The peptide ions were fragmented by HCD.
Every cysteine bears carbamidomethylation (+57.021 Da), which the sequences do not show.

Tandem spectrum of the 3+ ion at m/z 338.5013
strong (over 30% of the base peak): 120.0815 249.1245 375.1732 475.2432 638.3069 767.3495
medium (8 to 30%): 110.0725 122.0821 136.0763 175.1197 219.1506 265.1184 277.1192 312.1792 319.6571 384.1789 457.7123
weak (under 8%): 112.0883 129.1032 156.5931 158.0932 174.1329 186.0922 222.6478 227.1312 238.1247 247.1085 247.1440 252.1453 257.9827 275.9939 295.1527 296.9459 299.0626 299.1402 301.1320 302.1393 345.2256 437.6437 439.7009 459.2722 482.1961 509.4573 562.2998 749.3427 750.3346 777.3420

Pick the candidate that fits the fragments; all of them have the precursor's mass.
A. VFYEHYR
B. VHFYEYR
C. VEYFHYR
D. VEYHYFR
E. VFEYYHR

E

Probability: 0.99
Annotation:
  175.1197 y1
  312.1792 y2
  156.5931 y2++
  475.2432 y3
  238.1247 y3++
  638.3069 y4
  319.6571 y4++
  767.3495 y5
  384.1789 y5++
  457.7123 y6++
  247.1440 b2
  158.0932 y1-NH3
  295.1527 y2-NH3
  749.3427 y5-H2O
  375.1732 y5-H2O++
  219.1506 a2
  249.1245 internal FE-CO
  277.1192 internal FE
  301.1320 internal YH
  110.0725 immonium H
  112.0883 immonium R-NH3
  120.0815 immonium F
  136.0763 immonium Y